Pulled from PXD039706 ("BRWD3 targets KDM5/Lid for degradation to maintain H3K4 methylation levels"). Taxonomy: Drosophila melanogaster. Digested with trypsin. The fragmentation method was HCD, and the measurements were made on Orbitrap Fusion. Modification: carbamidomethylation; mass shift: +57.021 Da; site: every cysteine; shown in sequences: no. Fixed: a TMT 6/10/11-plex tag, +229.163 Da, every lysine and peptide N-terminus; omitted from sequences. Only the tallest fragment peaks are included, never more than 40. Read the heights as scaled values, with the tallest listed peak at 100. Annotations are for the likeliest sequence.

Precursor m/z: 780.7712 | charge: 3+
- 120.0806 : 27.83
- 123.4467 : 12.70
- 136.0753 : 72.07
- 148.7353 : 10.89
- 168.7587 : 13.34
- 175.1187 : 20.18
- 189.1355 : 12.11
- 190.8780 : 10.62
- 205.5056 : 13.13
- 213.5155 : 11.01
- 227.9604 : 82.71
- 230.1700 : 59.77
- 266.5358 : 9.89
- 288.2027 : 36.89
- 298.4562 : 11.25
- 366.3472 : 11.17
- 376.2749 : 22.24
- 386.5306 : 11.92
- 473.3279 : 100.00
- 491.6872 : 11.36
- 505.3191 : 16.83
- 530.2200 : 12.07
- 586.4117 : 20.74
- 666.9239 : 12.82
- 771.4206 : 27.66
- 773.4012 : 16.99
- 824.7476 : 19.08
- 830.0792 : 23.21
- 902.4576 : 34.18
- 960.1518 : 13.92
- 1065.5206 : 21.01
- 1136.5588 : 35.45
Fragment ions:
| m/z | ion |
|---|---|
| 376.2749 | y1 +K |
| 473.3279 | y2 +P |
| 586.4117 | y3 +L |
| 771.4206 | b5 |
| 902.4576 | b6 +M |
| 1065.5206 | b7 +Y |
| 1136.5588 | b8 +A |
| 136.0753 | imm(Y) |
| 230.1700 | cleaved tag |
ID: IQQGDMYAYLQTLLPK [good, 90%]
Formula: C102[13C]8H176N22[15N]2O29S; Precursor mass error: -2.0 ppm; Explained intensity: 48%; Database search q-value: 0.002